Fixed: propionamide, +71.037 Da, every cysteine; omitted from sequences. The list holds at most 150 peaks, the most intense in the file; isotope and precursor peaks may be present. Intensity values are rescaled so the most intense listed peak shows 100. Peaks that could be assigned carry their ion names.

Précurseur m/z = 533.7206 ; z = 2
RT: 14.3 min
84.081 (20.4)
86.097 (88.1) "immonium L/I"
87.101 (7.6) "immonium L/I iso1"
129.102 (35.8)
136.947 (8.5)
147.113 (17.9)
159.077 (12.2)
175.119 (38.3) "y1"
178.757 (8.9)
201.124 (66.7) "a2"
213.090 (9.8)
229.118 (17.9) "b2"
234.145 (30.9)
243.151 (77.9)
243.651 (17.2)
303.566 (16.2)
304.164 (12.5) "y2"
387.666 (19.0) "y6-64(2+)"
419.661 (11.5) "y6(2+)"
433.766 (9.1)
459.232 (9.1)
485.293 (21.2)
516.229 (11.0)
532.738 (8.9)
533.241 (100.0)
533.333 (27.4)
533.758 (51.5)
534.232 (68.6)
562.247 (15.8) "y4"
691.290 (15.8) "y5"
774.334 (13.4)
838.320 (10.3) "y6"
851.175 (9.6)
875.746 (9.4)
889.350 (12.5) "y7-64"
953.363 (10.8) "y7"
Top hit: LDM(ox)EEEER, very high
Modified residues: oxidation on M3 | Monoisotopic mass: 1065.4285 Da | Precursor mass error: -1.7 ppm | Backbone bonds with an ion: 6 of 7 | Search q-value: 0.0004 | Protein match: Kinesin-like protein (KIF3A, A0AAA9SDE6) | Precursor neutral mass: 1065.427 Da | Order taken from the database: none

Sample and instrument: Taxon: Bos taurus. Cleaved with trypsin. Run on Q Exactive HF.